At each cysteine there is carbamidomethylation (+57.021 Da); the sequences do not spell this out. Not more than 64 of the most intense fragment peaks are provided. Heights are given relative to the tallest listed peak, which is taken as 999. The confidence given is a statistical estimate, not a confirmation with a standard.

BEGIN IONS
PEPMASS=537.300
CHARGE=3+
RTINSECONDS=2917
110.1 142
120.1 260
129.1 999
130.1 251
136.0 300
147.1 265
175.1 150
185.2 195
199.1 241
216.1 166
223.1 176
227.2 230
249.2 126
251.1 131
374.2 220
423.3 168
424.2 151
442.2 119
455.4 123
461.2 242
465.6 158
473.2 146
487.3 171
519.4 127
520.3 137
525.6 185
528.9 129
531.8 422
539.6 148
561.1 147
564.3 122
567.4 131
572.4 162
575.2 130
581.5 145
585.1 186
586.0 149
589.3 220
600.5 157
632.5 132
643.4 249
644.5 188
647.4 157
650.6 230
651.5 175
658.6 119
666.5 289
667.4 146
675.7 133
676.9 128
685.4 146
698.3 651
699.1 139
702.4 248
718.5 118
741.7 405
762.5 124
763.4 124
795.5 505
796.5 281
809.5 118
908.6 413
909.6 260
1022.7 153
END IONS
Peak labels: 120.1 = imm(F), 129.1 = y1-H2O, 136.0 = imm(Y), 147.1 = y1, 199.1 = b2-NH3, 216.1 = b2, 423.3 = y3, 442.2 = b4, 520.3 = y4-H2O, 585.1 = y9²⁺, 589.3 = b5, 666.5 = y5, 667.4 = y5 M+1, 698.3 = y11²⁺, 702.4 = b6, 741.7 = y12²⁺, 795.5 = y6, 796.5 = y6 M+1, 908.6 = y7, 909.6 = y7 M+1
Matches:
1. KSPEFIIEKDLYK: 99%
Modifications: none; Chemical formula: C76H120N16O22; Cleavages seen: 9 of 12; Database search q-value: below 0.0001; Protein match: PH domain-containing protein (TGME49_202120, S8GEJ5); Protein's organism: Toxoplasma gondii; Measured neutral mass: 1608.878 Da

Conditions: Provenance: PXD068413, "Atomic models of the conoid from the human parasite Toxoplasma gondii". Taxonomy: Toxoplasma gondii. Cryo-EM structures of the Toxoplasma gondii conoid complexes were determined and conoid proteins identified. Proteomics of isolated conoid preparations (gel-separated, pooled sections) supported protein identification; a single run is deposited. Enzymatic digestion was performed using trypsin. The instrument in this experiment was Orbitrap Eclipse. Fragments were measured at unit resolution, so match them within 0.5 m/z.